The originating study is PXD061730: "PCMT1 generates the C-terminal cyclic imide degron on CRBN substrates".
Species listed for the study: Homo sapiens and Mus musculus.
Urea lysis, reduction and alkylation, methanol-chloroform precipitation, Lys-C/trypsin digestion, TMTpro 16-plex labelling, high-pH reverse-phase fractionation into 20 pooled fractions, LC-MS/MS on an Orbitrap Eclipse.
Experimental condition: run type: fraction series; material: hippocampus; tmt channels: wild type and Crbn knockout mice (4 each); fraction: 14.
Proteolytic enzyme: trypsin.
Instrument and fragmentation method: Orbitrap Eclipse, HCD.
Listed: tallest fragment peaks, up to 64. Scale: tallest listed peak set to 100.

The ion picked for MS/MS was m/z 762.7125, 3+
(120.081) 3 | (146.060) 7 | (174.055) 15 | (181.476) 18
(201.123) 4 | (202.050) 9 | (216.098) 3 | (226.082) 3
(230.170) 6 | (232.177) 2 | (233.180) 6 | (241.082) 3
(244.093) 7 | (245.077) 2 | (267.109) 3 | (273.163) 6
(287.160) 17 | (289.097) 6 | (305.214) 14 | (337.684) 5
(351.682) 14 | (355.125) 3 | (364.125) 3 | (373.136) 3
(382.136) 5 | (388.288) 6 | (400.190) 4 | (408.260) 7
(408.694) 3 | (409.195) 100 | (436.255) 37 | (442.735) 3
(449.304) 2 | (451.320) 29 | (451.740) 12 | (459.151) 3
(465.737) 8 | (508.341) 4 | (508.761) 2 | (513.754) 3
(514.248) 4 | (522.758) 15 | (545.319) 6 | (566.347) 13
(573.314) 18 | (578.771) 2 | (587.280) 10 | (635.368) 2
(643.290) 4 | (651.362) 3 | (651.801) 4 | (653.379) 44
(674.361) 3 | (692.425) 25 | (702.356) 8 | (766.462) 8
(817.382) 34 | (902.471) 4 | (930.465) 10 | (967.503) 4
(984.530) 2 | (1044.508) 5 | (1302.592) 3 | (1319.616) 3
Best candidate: (tmtpro)-MHEDINEEW(diox)ISDK(tmtpro) [fairly confident]
Modified residues: a TMTpro tag on the N-terminus, dioxidation on W9 and a TMTpro tag on K13; Explained intensity: 75%; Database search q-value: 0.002; Measured neutral mass: 2285.116 Da; Stretches of unproven order: none
Assigned peaks: 201.123 (int IS), 216.098 (int NE-CO), 226.082 (int NE-H2O), 244.093 (int NE), 245.077 (int ED), 267.109 (int HE), 287.160 (b2 2+), 305.214 (cleaved tag), 351.682 (b3 2+), 355.125 (int NEE-H2O), 364.125 (int HED-H2O), 373.136 (int NEE), 382.136 (int HED), 400.190 (b4-H2O 2+), 408.260 (a1), 409.195 (b4 2+), 436.255 (b1), 451.320 (y1), 465.737 (b5 2+), 513.754 (b6-H2O 2+), 514.248 (b6-NH3 2+), 522.758 (b6 2+), 545.319 (a2), 566.347 (y2), 573.314 (b2), 578.771 (b7-NH3 2+), 587.280 (b7 2+), 635.368 (y3-H2O), 643.290 (b8-NH3 2+), 651.801 (b8 2+), 653.379 (y3), 674.361 (a3), 702.356 (b3), 766.462 (y4), 817.382 (b4), 902.471 (a5), 930.465 (b5), 967.503 (y5-NH3), 984.530 (y5), 1044.508 (b6), 1302.592 (b8)